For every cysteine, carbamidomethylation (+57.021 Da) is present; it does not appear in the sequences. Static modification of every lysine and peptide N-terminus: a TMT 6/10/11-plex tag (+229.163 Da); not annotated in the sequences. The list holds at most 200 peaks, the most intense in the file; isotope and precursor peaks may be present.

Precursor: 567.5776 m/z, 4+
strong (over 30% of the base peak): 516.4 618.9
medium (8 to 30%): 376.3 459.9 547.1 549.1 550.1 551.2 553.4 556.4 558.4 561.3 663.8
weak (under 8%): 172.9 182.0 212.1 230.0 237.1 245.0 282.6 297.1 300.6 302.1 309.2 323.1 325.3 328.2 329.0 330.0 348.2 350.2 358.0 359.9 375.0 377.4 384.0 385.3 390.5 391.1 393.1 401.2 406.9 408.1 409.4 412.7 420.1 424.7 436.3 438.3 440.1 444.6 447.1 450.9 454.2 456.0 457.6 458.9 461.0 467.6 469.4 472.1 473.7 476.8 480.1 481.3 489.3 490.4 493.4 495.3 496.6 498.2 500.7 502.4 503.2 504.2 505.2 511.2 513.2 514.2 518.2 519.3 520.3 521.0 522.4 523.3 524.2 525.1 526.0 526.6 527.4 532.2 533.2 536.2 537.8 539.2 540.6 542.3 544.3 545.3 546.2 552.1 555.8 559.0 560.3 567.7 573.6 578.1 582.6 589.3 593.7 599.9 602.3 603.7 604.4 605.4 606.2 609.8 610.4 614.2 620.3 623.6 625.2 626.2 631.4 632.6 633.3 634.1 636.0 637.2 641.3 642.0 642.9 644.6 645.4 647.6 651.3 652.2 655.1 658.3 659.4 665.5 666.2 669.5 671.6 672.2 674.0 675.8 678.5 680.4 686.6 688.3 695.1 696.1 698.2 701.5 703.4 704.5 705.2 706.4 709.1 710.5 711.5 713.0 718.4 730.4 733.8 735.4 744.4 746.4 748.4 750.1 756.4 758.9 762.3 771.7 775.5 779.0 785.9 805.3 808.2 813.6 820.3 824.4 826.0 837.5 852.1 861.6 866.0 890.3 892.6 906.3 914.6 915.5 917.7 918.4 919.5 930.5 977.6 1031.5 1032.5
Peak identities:
mz,ion
376.3,y1
489.3,y2
718.4,y4
618.9,y9(2+)
805.3,b5
918.4,b6
459.9,b6(2+)
1031.5,b7
516.4,b7(2+)
561.3,y8-H2O(2+)
377.4,y1 M+1
919.5,b6 M+1
1032.5,b7 M+1
Possible peptides: {"ETSEELLPPPVQTQIK": 0.99}
Modified residues: only the fixed ones
Monoisotopic mass: 2266.2826 Da
Error: -0.6 ppm
Share of listed intensity explained: 28%
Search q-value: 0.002
Source protein: NADH dehydrogenase [ubiquinone] 1 alpha subcomplex assembly factor 2 (NDUFAF2, Q8N183)
Organism: Homo sapiens

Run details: The material is from Homo sapiens. Sample conditions: fraction: 18. Proteins were digested with trypsin. Setup: Orbitrap Fusion Lumos, CID. Fragment m/z values are accurate only to about 0.5.